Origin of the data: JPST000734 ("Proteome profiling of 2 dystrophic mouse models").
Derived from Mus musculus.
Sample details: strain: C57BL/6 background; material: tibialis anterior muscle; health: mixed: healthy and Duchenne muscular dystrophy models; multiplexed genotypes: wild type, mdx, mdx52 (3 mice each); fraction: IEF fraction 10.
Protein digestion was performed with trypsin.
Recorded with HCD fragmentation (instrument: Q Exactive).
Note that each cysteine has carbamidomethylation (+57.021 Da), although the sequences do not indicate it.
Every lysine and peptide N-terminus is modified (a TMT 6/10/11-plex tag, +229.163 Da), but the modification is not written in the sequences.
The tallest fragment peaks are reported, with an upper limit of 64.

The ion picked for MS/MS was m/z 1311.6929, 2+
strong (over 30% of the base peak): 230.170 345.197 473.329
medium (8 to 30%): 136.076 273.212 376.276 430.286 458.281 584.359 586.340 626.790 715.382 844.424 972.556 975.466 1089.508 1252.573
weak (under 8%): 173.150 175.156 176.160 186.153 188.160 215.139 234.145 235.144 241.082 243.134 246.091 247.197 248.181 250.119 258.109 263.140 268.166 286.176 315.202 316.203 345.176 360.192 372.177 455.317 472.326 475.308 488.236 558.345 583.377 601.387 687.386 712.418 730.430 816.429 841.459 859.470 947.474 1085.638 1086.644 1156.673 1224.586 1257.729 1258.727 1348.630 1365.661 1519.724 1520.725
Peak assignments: Imm-Y 136.076, int(IT) 215.139, whole tag 230.170, int(IE) 243.134, int(MN) 246.091, int(QE) 258.109, int(ITA-18) 268.166, int(ITA) 286.176, b1 345.197, int(IEE) 372.177, y1 376.276, a2 430.286, y2-18 455.317, b2 458.281, y2 473.329, a3 558.345, y3-18 583.377, y3-17 584.359, b3 586.340, y3 601.387, a4 687.386, y4-18 712.418, b4 715.382, y4 730.430, a5 816.429, y5-18 841.459, b5 844.424, y5 859.470, a6 947.474, y6 972.556, b6 975.466, y7 1085.638, y7 isotope 1086.644, b7 1089.508, y8 1156.673, b8 1252.573, y9 1257.729, y9 isotope 1258.727, b9-17 1348.630, b9 1365.661, b11-18 1519.724, b11-17 1520.725
Top candidate: DLQEEMNYITAIIEEQPK
Assignment confidence: 99%
PTMs: only the fixed ones
Chemical formula: C110[13C]8H190N24[15N]2O38S
Precursor mass error: +1.8 ppm
Explained intensity: 86%
Backbone bonds with an ion: 17 of 17
Source protein: Protein farnesyltransferase/geranylgeranyltransferase type-1 subunit alpha (Fnta, Q61239)
Location: 147-164
Protein's organism: Mus musculus
Order not fixed by the main ion series: none